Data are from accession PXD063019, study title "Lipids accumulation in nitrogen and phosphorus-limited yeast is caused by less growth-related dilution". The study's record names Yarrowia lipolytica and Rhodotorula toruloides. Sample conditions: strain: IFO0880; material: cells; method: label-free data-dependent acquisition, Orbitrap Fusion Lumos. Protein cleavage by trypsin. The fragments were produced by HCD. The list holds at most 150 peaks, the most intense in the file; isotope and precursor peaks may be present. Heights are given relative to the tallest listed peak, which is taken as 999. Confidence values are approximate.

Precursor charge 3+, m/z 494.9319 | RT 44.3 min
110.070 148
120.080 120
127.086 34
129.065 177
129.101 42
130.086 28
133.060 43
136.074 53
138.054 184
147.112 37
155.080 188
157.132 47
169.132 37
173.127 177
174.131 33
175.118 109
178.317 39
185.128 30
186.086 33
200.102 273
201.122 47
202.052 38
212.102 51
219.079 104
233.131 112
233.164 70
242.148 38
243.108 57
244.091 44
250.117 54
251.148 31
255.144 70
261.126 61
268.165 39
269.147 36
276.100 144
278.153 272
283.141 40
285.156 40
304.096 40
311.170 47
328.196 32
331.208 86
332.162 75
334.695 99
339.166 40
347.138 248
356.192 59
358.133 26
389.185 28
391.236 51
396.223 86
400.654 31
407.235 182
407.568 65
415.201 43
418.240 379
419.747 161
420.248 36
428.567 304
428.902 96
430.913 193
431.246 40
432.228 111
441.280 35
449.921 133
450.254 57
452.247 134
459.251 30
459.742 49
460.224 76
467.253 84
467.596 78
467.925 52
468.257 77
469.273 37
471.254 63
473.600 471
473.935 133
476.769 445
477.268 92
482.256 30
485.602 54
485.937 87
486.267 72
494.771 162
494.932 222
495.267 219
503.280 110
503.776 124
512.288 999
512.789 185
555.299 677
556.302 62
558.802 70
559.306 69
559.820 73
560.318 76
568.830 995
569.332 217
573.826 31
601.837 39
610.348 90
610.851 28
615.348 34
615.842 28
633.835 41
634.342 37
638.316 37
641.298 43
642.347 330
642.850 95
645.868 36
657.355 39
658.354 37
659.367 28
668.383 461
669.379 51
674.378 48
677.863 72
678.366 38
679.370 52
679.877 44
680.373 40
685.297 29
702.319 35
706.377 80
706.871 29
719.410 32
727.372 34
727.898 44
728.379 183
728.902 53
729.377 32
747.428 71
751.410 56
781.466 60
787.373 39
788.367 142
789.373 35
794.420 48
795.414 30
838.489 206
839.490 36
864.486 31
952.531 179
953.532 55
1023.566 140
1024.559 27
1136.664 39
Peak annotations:
ion	m/z
imm H	110.070
b2	129.065
internal LA-CO	157.132
y1	175.118
internal LA	185.128
internal AN	186.086
b3	200.102
internal AM(+15.99)	219.079
internal M(+15.99)L-CO	233.131
internal ANG	243.108
internal IH	251.148
internal M(+15.99)L	261.126
y5-H2O++	269.147
internal GAM(+15.99)	276.100
y5++	278.153
b4-CH4SO	283.141
internal NGL	285.156
y3	331.208
internal AM(+15.99)L	332.162
y6++	334.695
b4	347.138
internal LANG	356.192
internal GAM(+15.99)L	389.185
y7++	391.236
b5-CH4SO	396.223
y4	418.240
y8++	419.747
y8++ isotope	420.248
y12+++	428.567
y12+++ isotope	428.902
a5	432.228
y13+++	452.247
b5	460.224
y14+++	471.254
prec-CH4SO+++	473.600
prec-CH4SO+++ isotope	473.935
y9++	476.769
y9++ isotope	477.268
prec+++	494.932
prec+++ isotope	495.267
y10-H2O++	503.280
y10-NH3++	503.776
y10++	512.288
y10++ isotope	512.789
y5	555.299
y5 isotope	556.302
y11-H2O++	559.820
y11-NH3++	560.318
y11++	568.830
y11++ isotope	569.332
y12-CH4SO++	610.348
y12-CH4SO++ isotope	610.851
y12-NH3++	633.835
y12-NH3++ isotope	634.342
y12++	642.347
y12++ isotope	642.850
y13-CH4SO++	645.868
y6	668.383
y14-CH4SO++	674.378
y13++	677.863
y13++ isotope	678.366
b8-NH3	685.297
b8	702.319
y14++	706.377
b9-CH4SO	751.410
y7	781.466
y8	838.489
y8 isotope	839.490
b10-CH4SO	864.486
y9	952.531
y9 isotope	953.532
y10	1023.566
Leading candidate: AGAM(+15.99)LANGLIHSGVR
Match probability: 0.99
Modified residues: oxidation on M4 | Monoisotopic mass: 1481.7773 Da | Bonds covered: 13 of 14 | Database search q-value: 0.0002 | Precursor neutral mass: 1481.774 Da | Stretches of unproven order: G13-V14